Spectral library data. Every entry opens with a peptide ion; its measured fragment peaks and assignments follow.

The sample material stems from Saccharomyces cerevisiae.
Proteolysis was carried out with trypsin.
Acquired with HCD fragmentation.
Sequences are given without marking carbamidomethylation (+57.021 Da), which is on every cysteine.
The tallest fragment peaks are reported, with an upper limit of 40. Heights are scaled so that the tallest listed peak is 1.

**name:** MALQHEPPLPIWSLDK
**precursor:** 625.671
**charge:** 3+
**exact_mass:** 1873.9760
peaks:
858.479 <1.00> [y7]
648.341 <0.48> [y5]
404.198 <0.46> [b7++]
429.744 <0.42> [y7++]
710.335 <0.36> [b6]
183.151 <0.27> [int PL-CO]
807.389 <0.27> [b7]
452.725 <0.21> [b8++]
1017.527 <0.20> [b9]
462.260 <0.17> [y4]
761.426 <0.16> [y6]
203.087 <0.14> [b2]
211.146 <0.14> [int PL]
175.091 <0.13> [a2]
676.348 <0.13>
495.270 <0.11>
387.204 <0.11> [int IWS]
583.339 <0.11> [y10++]
605.310 <0.10>
1165.670 <0.10> [y10]
104.053 <0.09> [imm(M)]
484.260 <0.09> [int PIWS]
712.372 <0.08> [int PIWSLD]
262.142 <0.08> [y2]
579.293 <0.07>
581.292 <0.07> [b5]
438.728 <0.07>
173.509 <0.06>
375.227 <0.06> [y3]
508.256 <0.06> [int LQHE]
985.522 <0.06>
212.141 <0.06>
267.111 <0.06> [int HE]
159.093 <0.05> [imm(W)]
379.210 <0.05> [int LQH]
502.234 <0.05> [int WSLD]
397.227 <0.05> [int PIW]
147.114 <0.05> [y1]
984.520 <0.05>
778.398 <0.05>
$$$$
Confidence: 99%